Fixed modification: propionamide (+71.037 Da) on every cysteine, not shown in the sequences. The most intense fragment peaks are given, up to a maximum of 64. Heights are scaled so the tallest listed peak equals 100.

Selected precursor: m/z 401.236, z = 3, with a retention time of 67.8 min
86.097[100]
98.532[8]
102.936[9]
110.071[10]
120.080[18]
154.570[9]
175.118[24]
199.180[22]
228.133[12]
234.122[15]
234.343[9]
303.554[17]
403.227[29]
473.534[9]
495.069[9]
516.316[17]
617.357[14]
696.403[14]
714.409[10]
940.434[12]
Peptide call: LLNFPTIVER - 0.98
Chemical formula: C56H92N14O15
Measured neutral mass: 1200.686 Da
Fragment ions: [(175.118, "y1"), (403.227, "y3"), (516.316, "y4"), (617.357, "y5"), (714.409, "y6"), (696.403, "y6-H2O"), (199.180, "a2"), (228.133, "internal LN"), (86.097, "imm. L/I"), (120.080, "imm. F")]

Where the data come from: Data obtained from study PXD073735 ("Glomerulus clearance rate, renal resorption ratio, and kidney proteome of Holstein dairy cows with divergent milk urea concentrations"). The sample was obtained from Bos taurus. Recorded for this sample: strain: German Holstein; material: kidney cortex and medulla; medium: total mixed ration, 15% crude protein. The peptides come from proteins digested with trypsin. Note that the instrument was Q Exactive HF.